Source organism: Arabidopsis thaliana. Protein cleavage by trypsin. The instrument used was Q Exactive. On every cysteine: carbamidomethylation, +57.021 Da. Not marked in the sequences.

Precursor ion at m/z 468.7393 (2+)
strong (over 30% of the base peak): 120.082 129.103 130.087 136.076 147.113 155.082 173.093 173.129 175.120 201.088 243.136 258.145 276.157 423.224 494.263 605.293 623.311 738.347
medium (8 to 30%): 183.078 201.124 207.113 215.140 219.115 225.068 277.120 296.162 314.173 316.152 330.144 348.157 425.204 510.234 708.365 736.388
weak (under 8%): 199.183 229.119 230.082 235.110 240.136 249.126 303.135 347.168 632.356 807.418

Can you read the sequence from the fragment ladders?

Converting the precursor at m/z 468.7393 (2+) to neutral mass gives 935.464 Da.

The y series is read from the C-terminus and starts from water plus a proton (19.018):
y1 147.113: +128.095 = K
y2 276.157: +129.044 = E
y3 423.224: +147.067 = F
y4 494.263: +71.039 = A
y5 623.311: +129.048 = E
y6 736.388: +113.077 = L/I
y7 807.418: +71.030 = A
Subtract the last y ion from the whole peptide (MH+): 129.05 = E

b-ion ladder, read starting at the N-terminus, from a single proton (1.007):
b2 201.088: +200.081 = a gap (could be A + E, in either order)
b3 314.173: +113.085 = L/I

EALEAFEK, calculated mass 935.460 Da, is the peptide that was matched. The mass differences alone cannot distinguish L from I.

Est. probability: 99%
Marked peaks:
623.311: y5
494.263: y4
120.082: immonium F
147.113: y1
605.293: y5-H2O
258.145: y2-H2O
423.224: y3
276.157: y2
130.087: y1-NH3
173.093: a2
129.103: y1-H2O
201.088: b2
243.136: LE internal
736.388: y6
183.078: b2-H2O
314.173: b3
215.140: LE-CO internal
219.115: AF internal
296.162: b3-H2O
330.144: EAF-H2O internal
425.204: b4-H2O
348.157: EAF internal
277.120: FE internal
807.418: y7
249.126: FE-CO internal